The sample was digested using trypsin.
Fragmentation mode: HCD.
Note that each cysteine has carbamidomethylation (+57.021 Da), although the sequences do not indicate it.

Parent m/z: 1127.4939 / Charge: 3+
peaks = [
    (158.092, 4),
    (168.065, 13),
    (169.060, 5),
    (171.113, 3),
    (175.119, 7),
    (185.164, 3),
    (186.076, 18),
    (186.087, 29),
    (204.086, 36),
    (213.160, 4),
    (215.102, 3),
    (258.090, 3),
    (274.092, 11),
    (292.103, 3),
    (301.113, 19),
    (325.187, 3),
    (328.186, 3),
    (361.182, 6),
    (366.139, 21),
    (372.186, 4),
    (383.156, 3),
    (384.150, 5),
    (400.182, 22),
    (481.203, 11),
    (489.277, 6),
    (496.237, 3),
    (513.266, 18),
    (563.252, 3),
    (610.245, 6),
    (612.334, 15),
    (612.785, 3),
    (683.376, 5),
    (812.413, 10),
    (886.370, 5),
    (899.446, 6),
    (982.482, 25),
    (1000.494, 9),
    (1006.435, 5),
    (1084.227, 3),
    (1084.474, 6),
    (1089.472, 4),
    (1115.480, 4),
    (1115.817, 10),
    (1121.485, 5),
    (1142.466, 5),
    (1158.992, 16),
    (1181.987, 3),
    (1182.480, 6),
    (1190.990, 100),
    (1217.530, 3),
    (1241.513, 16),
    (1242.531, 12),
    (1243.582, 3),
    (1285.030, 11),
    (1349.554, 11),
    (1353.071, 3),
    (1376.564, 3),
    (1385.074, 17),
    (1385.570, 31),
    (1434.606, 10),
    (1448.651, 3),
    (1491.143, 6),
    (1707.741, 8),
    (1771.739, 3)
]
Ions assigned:
175.119,y1
361.182,y3
489.277,y4
1006.435,y9
1771.739,y15
886.370,y15++
1142.466,y20++
1190.990,y21++
1241.513,y22++
1285.030,y23++
1349.554,y24++
1385.074,y25++
1434.606,y26++
1491.143,y27++
1089.472,y30+++
186.087,b2
301.113,b3
400.182,b4
513.266,b5
612.334,b6
683.376,b7
812.413,b8
899.446,b9
1000.494,b10
1217.530,y11-CH4SO
1707.741,y15-CH4SO
1158.992,y21-CH4SO++
1181.987,y21-H2O++
1182.480,y21-NH3++
1353.071,y25-CH4SO++
1376.564,y25-NH3++
169.060,b2-NH3
383.156,b4-NH3
496.237,b5-NH3
982.482,b10-H2O
158.092,a2
372.186,a4
1121.485,p-H2O+++
171.113,int VA
185.164,int VL-CO
213.160,int VL
215.102,int DV
328.186,int DVL
384.150,int PGND
481.203,int PPGND
610.245,int PPGNDE
1385.570,y25++ isotope
Top candidate: NADVLVAESTPPGNDEPYTEQM[Oxidation]GNCGEKGER, probability 99%
Chemical formula: C137H214N40O56S2
Calculated monoisotopic mass: 3379.4569 Da
Precursor mass error: +0.9 ppm
Explained intensity: 77%
Bonds covered: 16 of 30
Precursor neutral mass: 3379.460 Da